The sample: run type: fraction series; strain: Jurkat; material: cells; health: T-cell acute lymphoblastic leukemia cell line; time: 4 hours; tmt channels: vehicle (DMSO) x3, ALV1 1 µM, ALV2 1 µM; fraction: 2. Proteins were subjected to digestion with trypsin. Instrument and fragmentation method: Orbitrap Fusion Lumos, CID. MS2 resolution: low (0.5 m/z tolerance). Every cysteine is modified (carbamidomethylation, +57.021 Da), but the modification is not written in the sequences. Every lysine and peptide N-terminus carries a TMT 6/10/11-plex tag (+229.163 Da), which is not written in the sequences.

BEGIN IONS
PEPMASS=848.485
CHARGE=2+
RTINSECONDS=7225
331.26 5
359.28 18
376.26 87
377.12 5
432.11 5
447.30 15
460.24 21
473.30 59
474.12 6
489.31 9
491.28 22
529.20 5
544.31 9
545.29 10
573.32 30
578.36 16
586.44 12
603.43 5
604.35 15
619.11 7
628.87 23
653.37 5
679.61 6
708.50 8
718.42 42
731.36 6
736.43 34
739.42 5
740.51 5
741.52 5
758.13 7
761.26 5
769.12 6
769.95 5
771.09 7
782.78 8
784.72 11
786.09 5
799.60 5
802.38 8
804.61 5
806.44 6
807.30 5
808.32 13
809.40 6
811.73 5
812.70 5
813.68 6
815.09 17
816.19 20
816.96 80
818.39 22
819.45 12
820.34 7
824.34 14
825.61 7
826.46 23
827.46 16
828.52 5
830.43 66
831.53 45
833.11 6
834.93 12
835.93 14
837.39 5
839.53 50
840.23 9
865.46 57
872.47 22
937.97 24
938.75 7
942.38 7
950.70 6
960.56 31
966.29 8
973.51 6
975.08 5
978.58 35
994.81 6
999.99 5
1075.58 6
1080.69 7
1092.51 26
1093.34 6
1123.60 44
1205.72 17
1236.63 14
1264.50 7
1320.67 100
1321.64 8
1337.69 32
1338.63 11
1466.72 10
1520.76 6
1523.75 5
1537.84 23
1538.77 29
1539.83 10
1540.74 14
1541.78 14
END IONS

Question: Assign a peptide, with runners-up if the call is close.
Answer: ETLYEINIDK, probability 0.99

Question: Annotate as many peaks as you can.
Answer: 331.26 [a1] | 359.28 [b1 or y1-NH3] | 376.26 [y1] | 377.12 [y1 13C] | 460.24 [b2] | 473.30 [y2-H2O] | 474.12 [y2-H2O 13C] | 491.28 [y2] | 545.29 [a3] | 573.32 [b3] | 586.44 [y3-H2O] | 604.35 [y3] | 708.50 [a4] | 718.42 [y4] | 736.43 [b4] | 831.53 [y5] | 837.39 [a5] | 839.53 [prec-H2O^2+] | 865.46 [b5] | 960.56 [y6] | 978.58 [b6] | 1075.58 [b7-NH3] | 1092.51 [b7] | 1093.34 [b7 13C] | 1123.60 [y7] | 1205.72 [b8] | 1236.63 [y8] | 1320.67 [b9] | 1321.64 [b9 13C] | 1337.69 [y9] | 1338.63 [y9 13C]

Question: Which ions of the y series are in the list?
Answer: y1, y2, y3, y4, y5, y6, y7, y8 and y9.

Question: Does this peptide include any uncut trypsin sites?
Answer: None present.

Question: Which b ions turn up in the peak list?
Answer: b2, b3, b4, b5, b6, b7, b8 and b9.